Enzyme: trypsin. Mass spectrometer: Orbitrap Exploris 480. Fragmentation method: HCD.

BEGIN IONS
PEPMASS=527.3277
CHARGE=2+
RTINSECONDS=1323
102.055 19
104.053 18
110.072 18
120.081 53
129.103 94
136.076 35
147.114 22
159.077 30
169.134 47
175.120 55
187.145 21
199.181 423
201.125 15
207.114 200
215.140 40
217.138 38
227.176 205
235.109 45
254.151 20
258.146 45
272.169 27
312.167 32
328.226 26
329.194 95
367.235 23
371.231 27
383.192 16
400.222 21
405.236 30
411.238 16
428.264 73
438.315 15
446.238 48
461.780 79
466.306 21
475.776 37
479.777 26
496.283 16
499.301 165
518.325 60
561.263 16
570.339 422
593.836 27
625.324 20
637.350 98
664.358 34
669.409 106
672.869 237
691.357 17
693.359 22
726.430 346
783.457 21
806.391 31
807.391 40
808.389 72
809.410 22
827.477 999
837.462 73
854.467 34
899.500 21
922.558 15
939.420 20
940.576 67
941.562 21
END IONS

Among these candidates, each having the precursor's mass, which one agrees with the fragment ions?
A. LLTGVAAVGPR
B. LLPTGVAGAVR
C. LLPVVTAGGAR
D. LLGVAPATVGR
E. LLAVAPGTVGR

Candidate A. For the b and y ions, the match counts are 11 for A, 3 for B, 3 for C, 3 for D and 4 for E.

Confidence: high
What each peak is: 827.48 y9 | 199.18 a2 | 570.34 y6 | 726.43 y8 | 227.18 b2 | 499.30 y5 | 669.41 y7 | 329.19 y3 | 461.78 y10-18(2+) | 428.26 y4 | 518.33 p-18(2+) | 175.12 y1 | 258.15 TGV internal | 215.14 LT internal | 312.17 y3-17 | 159.08 TG internal | 405.24 y9-18(2+) | 371.23 LTGV internal | 272.17 y2 | 328.23 b3 | 367.24 b4-18 | 466.31 b5-18 | 187.15 LT-28 internal | 254.15 VGP internal | 411.24 y4-17 | 922.56 y10-18